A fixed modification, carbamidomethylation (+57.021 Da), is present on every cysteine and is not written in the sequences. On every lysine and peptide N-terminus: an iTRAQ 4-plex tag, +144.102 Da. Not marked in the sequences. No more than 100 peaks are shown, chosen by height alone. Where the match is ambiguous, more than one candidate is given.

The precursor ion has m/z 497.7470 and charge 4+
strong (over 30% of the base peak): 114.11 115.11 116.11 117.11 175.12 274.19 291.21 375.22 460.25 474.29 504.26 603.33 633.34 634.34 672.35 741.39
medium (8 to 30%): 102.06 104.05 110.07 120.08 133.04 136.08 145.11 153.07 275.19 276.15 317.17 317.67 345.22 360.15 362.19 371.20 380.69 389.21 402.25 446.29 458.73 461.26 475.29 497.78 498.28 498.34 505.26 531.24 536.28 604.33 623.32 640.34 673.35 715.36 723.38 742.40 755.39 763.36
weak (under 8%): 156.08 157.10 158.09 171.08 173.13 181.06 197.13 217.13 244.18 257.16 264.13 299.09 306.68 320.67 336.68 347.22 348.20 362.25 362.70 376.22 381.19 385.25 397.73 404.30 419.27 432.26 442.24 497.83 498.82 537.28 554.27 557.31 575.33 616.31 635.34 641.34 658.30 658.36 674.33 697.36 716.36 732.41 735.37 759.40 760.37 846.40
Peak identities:
102.06  imm(E)
104.05  imm(M)
110.07  imm(H)
114.11  reporter ion
115.11  reporter ion
116.11  reporter ion
117.11  reporter ion
136.08  imm(Y)
145.11  cleaved tag
158.09  y1-NH3
175.12  y1
345.22  y3
380.69  y6^2
381.19  y6^2+i
442.24  y4-H2O
460.25  y4
461.26  y4+i
504.26  b3
505.26  b3+i
531.24  y9^2
623.32  y5
674.33  b11-H2O^2
715.36  b5
716.36  b5+i
760.37  y6
Putative peptide: IMDPNIVGN(deam)EHYDVAR 95%
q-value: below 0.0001 | Protein: ATP synthase F(1) complex catalytic subunit beta, mitochondrial (Atp5f1b, P56480) | Residues: 407-422 | Taxon: Mus musculus | Residues whose order the peaks leave open: I1-D3, P4-N5, I6-V7, G8-E10, V14-A15

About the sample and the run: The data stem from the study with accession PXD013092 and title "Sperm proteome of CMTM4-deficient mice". Taxonomy: Mus musculus. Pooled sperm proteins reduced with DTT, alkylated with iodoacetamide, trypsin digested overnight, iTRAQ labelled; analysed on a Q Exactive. Recorded for this sample: material: sperm; itraq mix: Cmtm4 knockout and wild type. Proteins were subjected to digestion with trypsin. Instrument = Q Exactive.